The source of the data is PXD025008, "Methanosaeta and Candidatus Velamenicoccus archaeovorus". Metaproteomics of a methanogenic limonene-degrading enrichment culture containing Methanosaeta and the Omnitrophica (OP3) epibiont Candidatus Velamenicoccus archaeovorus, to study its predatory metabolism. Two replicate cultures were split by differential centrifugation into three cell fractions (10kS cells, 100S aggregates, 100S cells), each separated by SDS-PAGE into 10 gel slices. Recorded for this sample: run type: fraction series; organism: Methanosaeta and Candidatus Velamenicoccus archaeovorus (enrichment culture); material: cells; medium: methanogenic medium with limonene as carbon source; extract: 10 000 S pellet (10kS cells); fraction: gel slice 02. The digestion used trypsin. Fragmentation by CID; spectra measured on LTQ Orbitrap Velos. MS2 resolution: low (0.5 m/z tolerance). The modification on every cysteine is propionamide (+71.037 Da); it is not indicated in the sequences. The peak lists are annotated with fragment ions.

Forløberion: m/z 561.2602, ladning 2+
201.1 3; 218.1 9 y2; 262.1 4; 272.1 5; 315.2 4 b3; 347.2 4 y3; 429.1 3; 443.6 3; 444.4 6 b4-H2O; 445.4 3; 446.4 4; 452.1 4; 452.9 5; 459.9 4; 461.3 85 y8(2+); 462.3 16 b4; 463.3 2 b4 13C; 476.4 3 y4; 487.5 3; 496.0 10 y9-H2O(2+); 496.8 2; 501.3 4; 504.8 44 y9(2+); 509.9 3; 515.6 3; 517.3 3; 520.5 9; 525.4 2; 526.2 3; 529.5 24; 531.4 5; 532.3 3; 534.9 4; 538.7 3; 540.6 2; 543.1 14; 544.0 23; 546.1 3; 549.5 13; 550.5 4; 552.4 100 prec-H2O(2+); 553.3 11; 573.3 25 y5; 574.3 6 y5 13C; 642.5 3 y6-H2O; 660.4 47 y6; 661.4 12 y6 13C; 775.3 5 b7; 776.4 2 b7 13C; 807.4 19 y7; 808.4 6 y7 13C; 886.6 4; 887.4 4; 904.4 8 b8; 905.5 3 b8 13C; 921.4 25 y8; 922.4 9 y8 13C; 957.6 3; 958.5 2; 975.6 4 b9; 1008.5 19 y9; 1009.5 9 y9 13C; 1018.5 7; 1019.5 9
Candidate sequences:
1) ISNM[+15.9949]SPEEAK (0.99)
Mods: oxidation on M4; Elemental formula: C45H76N12O19S; Precursor error: -1.1 ppm; Matched intensity: 70%; Bond coverage: 9 of 9